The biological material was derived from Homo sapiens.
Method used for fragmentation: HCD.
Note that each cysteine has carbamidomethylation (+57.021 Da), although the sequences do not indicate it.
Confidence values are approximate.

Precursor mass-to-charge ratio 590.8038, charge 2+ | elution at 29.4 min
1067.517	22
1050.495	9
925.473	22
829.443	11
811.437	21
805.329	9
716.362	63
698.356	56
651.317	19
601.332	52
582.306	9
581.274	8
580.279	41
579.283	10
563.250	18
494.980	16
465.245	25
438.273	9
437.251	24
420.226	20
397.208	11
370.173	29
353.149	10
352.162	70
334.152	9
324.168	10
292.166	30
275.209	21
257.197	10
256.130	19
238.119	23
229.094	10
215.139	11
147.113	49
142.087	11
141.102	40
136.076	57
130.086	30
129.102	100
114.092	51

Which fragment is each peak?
[(147.113, "y1"), (275.209, "y2"), (438.273, "y3"), (601.332, "y4"), (716.362, "y5"), (829.443, "y6"), (352.162, "b3"), (465.245, "b4"), (580.279, "b5"), (129.102, "y1-H2O"), (130.086, "y1-NH3"), (257.197, "y2-H2O"), (698.356, "y5-H2O"), (811.437, "y6-H2O"), (334.152, "b3-H2O"), (563.250, "b5-NH3"), (324.168, "a3"), (437.251, "a4"), (292.166, "int YK"), (136.076, "Imm-Y")]

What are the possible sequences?
1. VHN(deam)LDYYKK: 85%
2. VN(deam)HLDYYKK: 15%